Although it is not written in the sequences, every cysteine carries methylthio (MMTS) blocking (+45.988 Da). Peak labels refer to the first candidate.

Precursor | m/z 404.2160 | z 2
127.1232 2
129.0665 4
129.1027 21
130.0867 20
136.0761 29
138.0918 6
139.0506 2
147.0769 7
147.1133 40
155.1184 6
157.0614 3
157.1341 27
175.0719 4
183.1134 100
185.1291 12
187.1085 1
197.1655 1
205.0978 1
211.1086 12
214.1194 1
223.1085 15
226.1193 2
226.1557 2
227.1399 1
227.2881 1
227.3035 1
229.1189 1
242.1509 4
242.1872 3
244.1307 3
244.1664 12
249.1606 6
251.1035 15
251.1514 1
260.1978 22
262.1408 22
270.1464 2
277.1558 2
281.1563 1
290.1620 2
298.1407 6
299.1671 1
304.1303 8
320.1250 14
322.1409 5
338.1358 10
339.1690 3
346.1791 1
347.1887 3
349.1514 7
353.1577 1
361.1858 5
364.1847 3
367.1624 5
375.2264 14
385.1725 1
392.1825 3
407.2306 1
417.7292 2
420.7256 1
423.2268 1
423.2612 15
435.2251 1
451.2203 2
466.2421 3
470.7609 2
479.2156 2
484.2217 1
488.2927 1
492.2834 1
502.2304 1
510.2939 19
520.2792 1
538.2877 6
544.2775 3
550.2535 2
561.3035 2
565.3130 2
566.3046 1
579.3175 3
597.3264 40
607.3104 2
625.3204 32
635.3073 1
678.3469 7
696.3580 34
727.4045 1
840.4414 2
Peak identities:
147.1133: y1
260.1978: y2
423.2612: y3
510.2939: y4
597.3264: y5
299.1671: y5^2
211.1086: b2
298.1407: b3
385.1725: b4
129.1027: y1-H2O
130.0867: y1-NH3
242.1872: y2-H2O
492.2834: y4-H2O
579.3175: y5-H2O
290.1620: y5-H2O^2
367.1624: b4-H2O
183.1134: a2
270.1464: a3
147.0769: internal SS-CO
157.0614: internal SS-H2O
175.0719: internal SS
187.1085: internal VS
223.1085: internal SY-CO
249.1606: internal YL-CO
251.1035: internal SY
277.1558: internal YL
320.1250: internal SSY-H2O
338.1358: internal SSY
451.2203: internal SSYL
136.0761: Imm-Y
Rank 1: [-18.0106]-EVSSYLK (0.75)
Neutral mass: 806.417 Da

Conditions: The sample is from Arabidopsis thaliana. Peptides were generated by digestion with trypsin. Measured on Orbitrap Exploris 480 (HCD).